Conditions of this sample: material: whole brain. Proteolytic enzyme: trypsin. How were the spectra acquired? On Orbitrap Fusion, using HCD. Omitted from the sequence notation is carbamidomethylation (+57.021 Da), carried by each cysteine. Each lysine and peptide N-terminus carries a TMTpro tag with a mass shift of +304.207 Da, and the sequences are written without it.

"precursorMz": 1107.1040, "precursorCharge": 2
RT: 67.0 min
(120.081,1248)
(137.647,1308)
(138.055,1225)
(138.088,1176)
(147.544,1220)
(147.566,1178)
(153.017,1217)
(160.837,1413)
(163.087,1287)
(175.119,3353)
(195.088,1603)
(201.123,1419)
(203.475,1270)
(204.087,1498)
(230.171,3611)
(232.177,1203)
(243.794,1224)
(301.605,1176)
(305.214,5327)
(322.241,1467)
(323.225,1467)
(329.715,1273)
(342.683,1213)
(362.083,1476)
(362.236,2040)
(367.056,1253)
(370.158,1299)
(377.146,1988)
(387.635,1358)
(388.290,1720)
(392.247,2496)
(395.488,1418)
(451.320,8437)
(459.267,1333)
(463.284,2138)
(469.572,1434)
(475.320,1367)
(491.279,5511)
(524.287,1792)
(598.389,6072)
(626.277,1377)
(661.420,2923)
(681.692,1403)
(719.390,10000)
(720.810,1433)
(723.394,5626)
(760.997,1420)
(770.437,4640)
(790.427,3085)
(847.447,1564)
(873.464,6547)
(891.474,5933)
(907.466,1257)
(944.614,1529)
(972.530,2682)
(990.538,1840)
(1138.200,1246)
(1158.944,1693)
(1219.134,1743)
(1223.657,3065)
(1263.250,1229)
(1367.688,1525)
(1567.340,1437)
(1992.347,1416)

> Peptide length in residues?
Its length is 15 residues.

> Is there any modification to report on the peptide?
Nope.

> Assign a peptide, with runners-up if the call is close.
  GELDATVPNLEGDFK [99%]

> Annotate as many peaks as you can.
y1 451.32
y2 598.39
y4 770.44
y8 1223.66
b1 362.24
b2 491.28
b4 719.39
b5 790.43
b6 891.47
b7 990.54
b6-18 873.46
b7-18 972.53
a2 463.28
internal TV 201.12
internal PNLEGD 626.28
F immonium 120.08
intact tag 305.21

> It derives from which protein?
AHNAK nucleoprotein (Ahnak, A0ABK0LFP9), residues 2866 to 2880 (shared; other genes: 1).